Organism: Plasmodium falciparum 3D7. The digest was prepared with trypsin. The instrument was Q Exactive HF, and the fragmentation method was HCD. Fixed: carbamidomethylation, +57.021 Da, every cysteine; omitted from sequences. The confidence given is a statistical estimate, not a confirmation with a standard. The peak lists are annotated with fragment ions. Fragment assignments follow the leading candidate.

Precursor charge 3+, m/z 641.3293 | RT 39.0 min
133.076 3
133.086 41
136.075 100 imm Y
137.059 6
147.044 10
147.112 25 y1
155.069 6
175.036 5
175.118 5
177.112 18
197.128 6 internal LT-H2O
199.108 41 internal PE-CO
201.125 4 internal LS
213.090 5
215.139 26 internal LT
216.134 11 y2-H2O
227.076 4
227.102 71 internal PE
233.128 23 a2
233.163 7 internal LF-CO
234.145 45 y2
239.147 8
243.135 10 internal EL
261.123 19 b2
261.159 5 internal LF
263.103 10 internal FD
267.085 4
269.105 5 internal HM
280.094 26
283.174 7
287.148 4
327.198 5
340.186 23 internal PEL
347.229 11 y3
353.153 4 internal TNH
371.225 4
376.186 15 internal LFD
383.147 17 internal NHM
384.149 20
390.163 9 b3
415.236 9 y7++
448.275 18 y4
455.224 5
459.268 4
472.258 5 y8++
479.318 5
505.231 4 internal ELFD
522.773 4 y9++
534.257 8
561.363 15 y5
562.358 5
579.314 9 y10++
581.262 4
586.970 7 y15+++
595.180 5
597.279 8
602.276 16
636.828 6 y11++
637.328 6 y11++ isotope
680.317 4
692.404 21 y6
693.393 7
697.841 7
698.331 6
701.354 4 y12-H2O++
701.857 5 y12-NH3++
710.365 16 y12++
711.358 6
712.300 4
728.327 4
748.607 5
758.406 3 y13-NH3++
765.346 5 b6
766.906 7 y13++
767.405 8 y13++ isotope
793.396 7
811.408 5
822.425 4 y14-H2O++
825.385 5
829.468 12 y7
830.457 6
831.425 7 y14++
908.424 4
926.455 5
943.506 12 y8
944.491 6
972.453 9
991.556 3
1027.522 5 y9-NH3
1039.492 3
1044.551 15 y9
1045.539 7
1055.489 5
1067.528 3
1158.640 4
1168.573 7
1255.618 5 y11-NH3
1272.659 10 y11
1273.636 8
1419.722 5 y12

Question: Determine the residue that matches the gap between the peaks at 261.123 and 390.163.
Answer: Delta = 129.040; match: glutamate (E) (residue mass 129.043).

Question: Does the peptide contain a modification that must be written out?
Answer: The answer is no.

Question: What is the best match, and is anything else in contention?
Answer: YPELFDLTNHMLTLSK [99%]